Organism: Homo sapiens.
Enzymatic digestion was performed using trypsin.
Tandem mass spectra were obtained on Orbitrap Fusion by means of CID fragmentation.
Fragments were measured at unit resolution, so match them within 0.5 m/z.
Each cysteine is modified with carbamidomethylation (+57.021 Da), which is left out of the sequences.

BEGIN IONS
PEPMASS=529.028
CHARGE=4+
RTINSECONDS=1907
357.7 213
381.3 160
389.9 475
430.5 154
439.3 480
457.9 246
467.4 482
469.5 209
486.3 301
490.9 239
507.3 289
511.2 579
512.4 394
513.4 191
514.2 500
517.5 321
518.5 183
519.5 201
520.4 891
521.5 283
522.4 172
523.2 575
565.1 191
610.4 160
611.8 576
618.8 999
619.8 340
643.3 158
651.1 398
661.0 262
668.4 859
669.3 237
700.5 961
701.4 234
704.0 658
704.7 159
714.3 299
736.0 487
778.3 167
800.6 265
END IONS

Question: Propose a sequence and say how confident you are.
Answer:
1) LR(+10)GIEQAVQSHAVAEEEAR(+10) - very high

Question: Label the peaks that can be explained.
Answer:
m/z 357.7: y6 2+
m/z 389.9: b7 2+
m/z 439.3: b8 2+
m/z 467.4: b13 3+
m/z 511.2: y9 2+
m/z 514.2: y4
m/z 618.8: y11 2+
m/z 643.3: y5
m/z 651.1: b12 2+
m/z 668.4: y12 2+
m/z 700.5: b13 2+
m/z 704.0: y13 2+
m/z 714.3: y6
m/z 736.0: b14 2+
m/z 778.3: b7
m/z 800.6: b15 2+

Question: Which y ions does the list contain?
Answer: y4, y5, y6, y9, y11, y12 and y13.

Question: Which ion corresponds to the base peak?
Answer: The ion y11 2+ accounts for m/z 618.8: the last 11 residues (QSHAVAEEEAR), charge 2+.

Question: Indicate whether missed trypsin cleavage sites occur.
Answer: Count: 0.